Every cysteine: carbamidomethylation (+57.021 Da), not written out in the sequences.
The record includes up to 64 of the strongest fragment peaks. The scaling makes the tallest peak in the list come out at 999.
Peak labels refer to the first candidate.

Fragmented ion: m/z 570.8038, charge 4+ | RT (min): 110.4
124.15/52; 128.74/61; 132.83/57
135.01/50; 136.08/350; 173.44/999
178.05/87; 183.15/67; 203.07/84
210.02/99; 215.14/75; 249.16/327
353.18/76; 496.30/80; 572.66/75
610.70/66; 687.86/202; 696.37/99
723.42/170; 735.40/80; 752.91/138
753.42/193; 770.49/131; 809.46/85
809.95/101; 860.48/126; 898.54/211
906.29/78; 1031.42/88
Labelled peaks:
ion	m/z
y4+	496.30
y6+	723.42
y7+	860.48
y11++	696.37
y12++	752.91
y13++	809.46
y11-NH3++	687.86
a2+	249.16
Y immonium	136.08
y12++ isotope	753.42
y13++ isotope	809.95
Possible identities:
  YISDSPILQQFQHNIHLAR (0.90)
Bond coverage: 6 of 18 | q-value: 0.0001 | Source protein: Nicotinamide/nicotinic acid mononucleotide adenylyltransferase 3 (Nmnat3, Q99JR6) | Protein positions: 174-192 | Order not fixed by the main ion series: Y1-P6, Q9-Q12, N14-I15, H16-R19

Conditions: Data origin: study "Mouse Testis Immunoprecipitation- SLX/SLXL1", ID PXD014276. Sample source (organism): Mus musculus. Immunoprecipitation of SLX/SLXL1 from mouse testis lysate followed by mass spectrometry. Testes from wild type, Slx knockout, Slxl1 knockout and double knockout males were compared to identify interacting proteins. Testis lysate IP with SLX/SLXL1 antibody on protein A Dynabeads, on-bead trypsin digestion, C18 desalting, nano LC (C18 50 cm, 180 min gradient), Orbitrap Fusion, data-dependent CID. Experimental condition: material: testis lysate; treatment: SLX/SLXL1 antibody immunoprecipitation. Digest: trypsin. Method used for fragmentation: HCD.